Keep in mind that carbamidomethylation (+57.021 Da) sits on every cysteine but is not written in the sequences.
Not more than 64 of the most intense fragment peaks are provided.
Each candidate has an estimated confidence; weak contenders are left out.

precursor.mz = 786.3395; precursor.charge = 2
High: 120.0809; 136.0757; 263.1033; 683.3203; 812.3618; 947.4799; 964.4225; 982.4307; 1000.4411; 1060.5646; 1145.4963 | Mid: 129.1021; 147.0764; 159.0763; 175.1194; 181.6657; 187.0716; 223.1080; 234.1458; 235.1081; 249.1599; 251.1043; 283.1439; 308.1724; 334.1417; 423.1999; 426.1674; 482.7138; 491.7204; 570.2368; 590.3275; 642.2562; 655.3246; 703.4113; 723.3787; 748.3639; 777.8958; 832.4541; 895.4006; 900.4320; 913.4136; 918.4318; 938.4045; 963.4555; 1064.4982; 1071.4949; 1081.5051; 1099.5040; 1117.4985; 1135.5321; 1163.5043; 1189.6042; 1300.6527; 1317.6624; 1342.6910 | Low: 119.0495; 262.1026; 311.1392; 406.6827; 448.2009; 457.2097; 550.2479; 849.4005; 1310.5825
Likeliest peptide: AVHDM[Oxidation]LETSYFDAG, 99%
Modified residues: oxidation on M5
Calculated mass: 1570.6610 Da
Precursor error: +2.2 ppm
Intensity explained: 63%
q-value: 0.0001
Organism: Mycobacterium tuberculosis
Precursor neutral mass: 1570.664 Da
Peak assignments: 120.08 [imm(F)], 136.08 [imm(Y)], 147.08 [y2], 159.08 [internal DA-CO], 187.07 [internal DA], 223.11 [internal SY-CO], 235.11 [internal FD-CO], 251.10 [internal SY], 262.10 [y3], 263.10 [internal FD], 283.14 [internal YF-CO], 308.17 [b3], 311.14 [internal YF], 334.14 [internal FDA], 406.68 [b7²⁺], 423.20 [b4], 426.17 [internal YFD], 448.20 [b8-H2O²⁺], 457.21 [b8²⁺], 491.72 [b9-H2O²⁺], 570.24 [b5], 655.32 [a6], 683.32 [b6], 748.36 [b7-CH4SO], 812.36 [b7], 895.40 [b8-H2O], 913.41 [b8], 982.43 [b9-H2O], 1000.44 [b9], 1099.50 [b10-CH4SO], 1145.50 [b10-H2O], 1163.50 [b10], 1310.58 [b11]

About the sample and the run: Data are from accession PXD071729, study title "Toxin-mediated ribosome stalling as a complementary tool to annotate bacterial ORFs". Derived from Mycobacterium tuberculosis H37Rv. Digestion enzyme: trypsin. Tandem mass spectra were obtained on Orbitrap Eclipse.